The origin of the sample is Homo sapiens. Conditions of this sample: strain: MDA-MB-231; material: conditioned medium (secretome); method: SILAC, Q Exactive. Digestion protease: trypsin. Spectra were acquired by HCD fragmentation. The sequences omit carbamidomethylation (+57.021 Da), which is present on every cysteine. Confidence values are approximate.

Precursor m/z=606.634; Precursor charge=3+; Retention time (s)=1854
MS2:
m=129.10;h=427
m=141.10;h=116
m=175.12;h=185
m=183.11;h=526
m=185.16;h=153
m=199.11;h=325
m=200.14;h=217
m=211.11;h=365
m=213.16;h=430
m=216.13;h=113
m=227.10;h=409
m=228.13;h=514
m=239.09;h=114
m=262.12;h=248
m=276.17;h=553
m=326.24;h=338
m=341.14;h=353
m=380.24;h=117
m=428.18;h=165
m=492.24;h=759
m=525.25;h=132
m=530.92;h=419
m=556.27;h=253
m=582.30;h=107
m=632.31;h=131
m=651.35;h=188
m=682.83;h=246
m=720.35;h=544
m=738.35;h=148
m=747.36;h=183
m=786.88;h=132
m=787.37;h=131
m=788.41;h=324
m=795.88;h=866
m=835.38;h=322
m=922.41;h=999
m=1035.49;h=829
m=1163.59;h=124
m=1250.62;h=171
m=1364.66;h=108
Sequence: INPENSKLSDLDSETR - 0.99
Monoisotopic mass: 1816.8803 Da; Order taken from the database: I1-N2, L11-D12, S13-E14
Fragment assignments: 175.12 y1, 199.11 internal-PE-CO, 200.14 a2, 211.11 b2-NH3, 216.13 internal-SK, 227.10 internal-PE, 228.13 b2, 276.17 y2, 341.14 internal-NPE, 428.18 internal-PENS, 492.24 y4, 530.92 y14^3, 556.27 internal-PENSK, 582.30 y10^2, 682.83 y12^2, 720.35 y6, 738.35 y13-H2O^2, 747.36 y13^2, 786.88 y14-H2O^2, 787.37 y14-NH3^2, 795.88 y14^2, 835.38 y7, 922.41 y8, 1035.49 y9, 1163.59 y10, 1250.62 y11, 1364.66 y12